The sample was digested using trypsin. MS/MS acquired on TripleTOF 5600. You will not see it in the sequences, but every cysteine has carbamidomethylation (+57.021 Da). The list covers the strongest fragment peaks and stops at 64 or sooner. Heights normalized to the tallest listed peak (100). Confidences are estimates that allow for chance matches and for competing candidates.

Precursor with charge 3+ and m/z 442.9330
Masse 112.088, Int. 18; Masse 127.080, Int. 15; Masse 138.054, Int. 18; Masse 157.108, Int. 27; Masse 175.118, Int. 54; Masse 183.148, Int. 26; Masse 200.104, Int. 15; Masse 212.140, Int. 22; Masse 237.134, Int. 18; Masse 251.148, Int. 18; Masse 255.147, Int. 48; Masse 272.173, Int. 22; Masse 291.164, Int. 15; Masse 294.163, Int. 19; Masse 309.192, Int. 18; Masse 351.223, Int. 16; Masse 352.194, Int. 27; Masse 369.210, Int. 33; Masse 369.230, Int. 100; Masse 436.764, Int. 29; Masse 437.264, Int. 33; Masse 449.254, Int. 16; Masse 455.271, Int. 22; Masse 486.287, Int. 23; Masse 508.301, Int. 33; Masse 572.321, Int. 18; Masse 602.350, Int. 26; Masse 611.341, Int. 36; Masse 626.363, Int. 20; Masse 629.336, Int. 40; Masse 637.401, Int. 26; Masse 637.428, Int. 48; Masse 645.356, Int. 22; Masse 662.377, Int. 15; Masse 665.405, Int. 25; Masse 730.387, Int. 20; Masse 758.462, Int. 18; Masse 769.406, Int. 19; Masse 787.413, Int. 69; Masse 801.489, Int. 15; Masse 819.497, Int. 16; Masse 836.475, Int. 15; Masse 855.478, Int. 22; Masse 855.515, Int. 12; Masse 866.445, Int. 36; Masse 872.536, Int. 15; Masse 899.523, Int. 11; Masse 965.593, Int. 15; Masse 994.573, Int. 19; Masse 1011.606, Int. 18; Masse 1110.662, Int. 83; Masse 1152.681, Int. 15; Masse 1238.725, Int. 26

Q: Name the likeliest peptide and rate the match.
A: AQVRPIHRPPR
Estimated probability: 99%
Alternative assignments: n/a

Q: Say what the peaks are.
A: 112.088 -> imm(R-NH3) | 157.108 -> y1-H2O+ | 175.118 -> y1+ | 200.104 -> b2+ | 251.148 -> internal-IH | 255.147 -> y2-NH3+ | 272.173 -> y2+ | 294.163 -> internal-HR | 352.194 -> y3-NH3+ | 369.230 -> y3+ | 436.764 -> y7++ | 437.264 -> p-NH3+++ | 455.271 -> b4+ | 508.301 -> y4-NH3+ | 645.356 -> y5-NH3+ | 662.377 -> y5+ | 665.405 -> b6+ | 758.462 -> y6-NH3+ | 855.478 -> y7-NH3+ | 872.536 -> y7+ | 1011.606 -> y8-NH3+ | 1110.662 -> y9-NH3+ | 1152.681 -> b10+ | 1238.725 -> y10-NH3+

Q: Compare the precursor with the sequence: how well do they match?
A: Since the calculated m/z is 442.9337, the error works out to -1.6 ppm.

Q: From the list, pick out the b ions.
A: b2, b4, b6 and b10.

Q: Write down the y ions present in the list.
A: y1, y2, y3, y5 and y7.